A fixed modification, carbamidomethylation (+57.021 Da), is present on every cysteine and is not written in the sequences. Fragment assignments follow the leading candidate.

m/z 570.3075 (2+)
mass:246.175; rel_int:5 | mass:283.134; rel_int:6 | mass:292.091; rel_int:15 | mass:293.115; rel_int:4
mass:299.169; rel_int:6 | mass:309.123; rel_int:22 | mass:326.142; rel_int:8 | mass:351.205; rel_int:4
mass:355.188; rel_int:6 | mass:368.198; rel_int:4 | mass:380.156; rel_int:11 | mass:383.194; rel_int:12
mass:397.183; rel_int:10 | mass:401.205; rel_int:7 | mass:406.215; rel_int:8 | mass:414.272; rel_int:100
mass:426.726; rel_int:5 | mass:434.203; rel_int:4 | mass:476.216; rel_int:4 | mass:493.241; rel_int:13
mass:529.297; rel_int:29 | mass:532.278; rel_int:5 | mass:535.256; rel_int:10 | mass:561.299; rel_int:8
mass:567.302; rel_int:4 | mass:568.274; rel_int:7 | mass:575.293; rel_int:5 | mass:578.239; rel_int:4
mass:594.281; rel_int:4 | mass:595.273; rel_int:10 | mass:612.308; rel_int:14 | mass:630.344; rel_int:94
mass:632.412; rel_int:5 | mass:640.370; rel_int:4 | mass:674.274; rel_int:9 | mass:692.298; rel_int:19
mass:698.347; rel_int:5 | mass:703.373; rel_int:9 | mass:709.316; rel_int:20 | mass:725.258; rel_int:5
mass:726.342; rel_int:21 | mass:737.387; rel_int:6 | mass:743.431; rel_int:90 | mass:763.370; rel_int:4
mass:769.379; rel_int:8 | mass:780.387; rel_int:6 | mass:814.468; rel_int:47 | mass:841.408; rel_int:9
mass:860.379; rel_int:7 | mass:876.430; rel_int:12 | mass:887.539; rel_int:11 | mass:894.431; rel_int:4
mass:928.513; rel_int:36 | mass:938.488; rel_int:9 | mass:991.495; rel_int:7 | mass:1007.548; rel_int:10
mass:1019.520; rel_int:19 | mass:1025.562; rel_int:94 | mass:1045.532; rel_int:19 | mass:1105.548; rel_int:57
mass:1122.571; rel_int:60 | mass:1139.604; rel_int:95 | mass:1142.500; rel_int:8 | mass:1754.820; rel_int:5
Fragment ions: y(4) (414.272), y(5) (529.297), y(6) (630.344), y(7) (743.431), y(8) (814.468), y(9) (928.513), y(10) (1025.562), b(3) (326.142), b(4) (397.183), b(7) (726.342), b(9) (894.431), y(10)-H2O (1007.548), b(3)-NH3 (309.123), b(4)-NH3 (380.156), b(5)-NH3 (493.241), b(6)-NH3 (594.281), b(7)-NH3 (709.316), b(9)-H2O (876.430), a(7) (698.347), parent-H2O^2 (561.299), parent (1139.604), internal-NAL (299.169), internal-DPAV (383.194), internal-ALTD (401.205)
Call: NPNALTDPAVK
Reliability: confident, 99%
Molecular formula: C49H82N14O17
Calculated mass: 1138.5982 Da
Share of listed intensity explained: 65%
Bond coverage: 8 of 10
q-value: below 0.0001
Order not fixed by the main ion series: P8-A9, V10-K11

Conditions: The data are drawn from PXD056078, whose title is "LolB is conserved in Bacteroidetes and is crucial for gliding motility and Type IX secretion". Material from Flavobacterium johnsoniae was analysed. Proteins were cut into peptides with trypsin. The spectra were recorded on timsTOF Pro.